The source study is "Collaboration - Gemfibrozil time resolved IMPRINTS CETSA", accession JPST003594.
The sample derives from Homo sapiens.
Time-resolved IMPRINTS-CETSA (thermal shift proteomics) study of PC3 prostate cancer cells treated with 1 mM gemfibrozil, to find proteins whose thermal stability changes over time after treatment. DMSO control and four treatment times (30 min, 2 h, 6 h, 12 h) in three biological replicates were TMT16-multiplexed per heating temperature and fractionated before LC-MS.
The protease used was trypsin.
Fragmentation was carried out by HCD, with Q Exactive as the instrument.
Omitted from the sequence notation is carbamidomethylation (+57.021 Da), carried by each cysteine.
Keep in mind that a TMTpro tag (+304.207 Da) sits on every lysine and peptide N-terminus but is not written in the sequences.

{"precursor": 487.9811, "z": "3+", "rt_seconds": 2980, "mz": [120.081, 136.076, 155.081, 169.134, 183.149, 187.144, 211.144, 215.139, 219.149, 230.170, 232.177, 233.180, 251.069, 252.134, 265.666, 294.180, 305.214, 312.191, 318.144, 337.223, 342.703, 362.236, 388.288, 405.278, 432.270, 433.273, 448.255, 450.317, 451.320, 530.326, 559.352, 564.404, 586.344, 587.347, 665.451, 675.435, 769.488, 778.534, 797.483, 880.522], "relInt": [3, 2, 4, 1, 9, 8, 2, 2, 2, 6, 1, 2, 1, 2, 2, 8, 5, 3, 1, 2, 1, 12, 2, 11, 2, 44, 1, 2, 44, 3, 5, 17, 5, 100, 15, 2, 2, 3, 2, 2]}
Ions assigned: {"451.320": "y1", "564.404": "y2", "665.451": "y3", "778.534": "y4", "362.236": "b1", "433.273": "b2", "530.326": "b3", "587.347": "b4", "797.483": "b6", "880.522": "b7-18", "405.278": "a2", "559.352": "a4", "769.488": "a6", "155.081": "internal PG", "183.149": "internal PL-28", "187.144": "internal LT-28", "211.144": "internal PL", "215.139": "internal LT", "252.134": "internal PGP", "294.180": "internal PLT-18", "312.191": "internal PLT", "305.214": "whole tag"}
Interpretation: GAPGPLTLK
Confidence: 99%
PTMs: only the fixed ones; Calculated mass: 1460.9212 Da; Precursor mass error: +0.2 ppm; Share of listed intensity explained: 88%; Protein match: Zyxin (ZYX, Q15942); Position in protein: 346-354; Neutral mass: 1460.921 Da; Cleavage: one end was not made by the enzyme; Order taken from the database: none